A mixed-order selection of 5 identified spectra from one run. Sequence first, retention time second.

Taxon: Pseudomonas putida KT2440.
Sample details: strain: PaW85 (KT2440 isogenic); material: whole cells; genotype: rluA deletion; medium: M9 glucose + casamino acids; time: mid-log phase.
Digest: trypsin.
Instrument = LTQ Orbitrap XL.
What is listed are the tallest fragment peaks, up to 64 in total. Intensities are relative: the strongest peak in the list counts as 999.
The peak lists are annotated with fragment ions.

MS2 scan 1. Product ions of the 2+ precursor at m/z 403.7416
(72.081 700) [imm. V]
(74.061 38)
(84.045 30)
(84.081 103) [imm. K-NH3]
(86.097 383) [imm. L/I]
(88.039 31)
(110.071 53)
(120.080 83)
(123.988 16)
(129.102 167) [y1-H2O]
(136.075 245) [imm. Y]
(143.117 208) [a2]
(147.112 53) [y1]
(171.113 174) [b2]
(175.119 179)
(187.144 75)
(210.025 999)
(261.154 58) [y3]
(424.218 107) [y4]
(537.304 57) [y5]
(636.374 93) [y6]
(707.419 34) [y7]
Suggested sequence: VAVLYGGK [confident]
Recorded at 68.2 min

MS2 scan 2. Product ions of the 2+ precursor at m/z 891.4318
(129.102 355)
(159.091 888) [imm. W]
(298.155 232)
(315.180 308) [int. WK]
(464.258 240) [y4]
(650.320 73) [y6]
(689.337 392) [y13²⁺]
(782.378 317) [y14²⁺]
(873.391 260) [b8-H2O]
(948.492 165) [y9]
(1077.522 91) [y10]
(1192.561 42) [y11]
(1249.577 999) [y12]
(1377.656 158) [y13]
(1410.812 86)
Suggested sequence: AFWKGDEGQLADFAAR [confident]
Recorded at 156.4 min

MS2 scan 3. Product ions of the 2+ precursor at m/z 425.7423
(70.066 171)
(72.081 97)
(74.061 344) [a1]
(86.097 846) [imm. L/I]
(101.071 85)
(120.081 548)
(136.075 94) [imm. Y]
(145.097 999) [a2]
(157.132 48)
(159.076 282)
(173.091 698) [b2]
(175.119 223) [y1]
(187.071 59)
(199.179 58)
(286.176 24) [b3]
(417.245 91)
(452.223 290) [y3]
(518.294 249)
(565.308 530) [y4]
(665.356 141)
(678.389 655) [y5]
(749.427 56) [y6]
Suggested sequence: TALLNYR [confident]
Recorded at 91.0 min

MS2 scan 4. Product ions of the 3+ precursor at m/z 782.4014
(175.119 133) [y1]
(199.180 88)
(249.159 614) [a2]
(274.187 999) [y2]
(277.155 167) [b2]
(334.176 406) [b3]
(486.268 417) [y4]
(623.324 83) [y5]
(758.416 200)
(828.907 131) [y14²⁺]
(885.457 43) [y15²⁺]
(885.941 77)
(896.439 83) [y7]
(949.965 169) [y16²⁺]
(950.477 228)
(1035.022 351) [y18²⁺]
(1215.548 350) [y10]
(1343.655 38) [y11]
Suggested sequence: LYGIEIAELKGFDSWHPDVR [confident]
Recorded at 204.4 min

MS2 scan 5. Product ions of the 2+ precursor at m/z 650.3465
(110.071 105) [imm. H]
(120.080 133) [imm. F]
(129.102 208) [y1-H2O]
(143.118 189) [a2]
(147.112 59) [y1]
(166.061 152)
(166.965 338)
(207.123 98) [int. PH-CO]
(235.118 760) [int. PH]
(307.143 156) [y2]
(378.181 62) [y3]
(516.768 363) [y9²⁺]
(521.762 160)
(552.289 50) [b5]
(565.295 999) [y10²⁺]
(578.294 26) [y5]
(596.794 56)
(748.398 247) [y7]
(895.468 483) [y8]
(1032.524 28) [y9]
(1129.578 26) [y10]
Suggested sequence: GIPHFAVSIAC(+57.02)K [confident]
Recorded at 131.3 min